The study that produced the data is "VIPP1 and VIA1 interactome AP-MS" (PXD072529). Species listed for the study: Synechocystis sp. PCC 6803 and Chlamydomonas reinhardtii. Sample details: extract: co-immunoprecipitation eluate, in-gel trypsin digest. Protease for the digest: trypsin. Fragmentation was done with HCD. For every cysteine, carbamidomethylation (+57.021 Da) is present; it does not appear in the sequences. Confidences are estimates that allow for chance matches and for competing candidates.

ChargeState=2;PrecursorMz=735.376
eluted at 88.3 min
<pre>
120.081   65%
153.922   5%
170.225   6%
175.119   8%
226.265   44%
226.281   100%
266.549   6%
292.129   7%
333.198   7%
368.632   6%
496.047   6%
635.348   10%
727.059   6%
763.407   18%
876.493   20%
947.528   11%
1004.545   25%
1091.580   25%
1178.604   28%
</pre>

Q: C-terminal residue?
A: Residue: arginine (R).

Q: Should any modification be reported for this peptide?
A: Negative.

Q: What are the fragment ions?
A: 175.119 is y1, 635.348 is y5, 763.407 is y6, 876.493 is y7, 947.528 is y8, 1004.545 is y9, 1091.580 is y10, 1178.604 is y11, 292.129 is b3, 120.081 is imm F

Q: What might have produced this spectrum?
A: SGFSSGALQAELFR
Confidence in the match: 0.99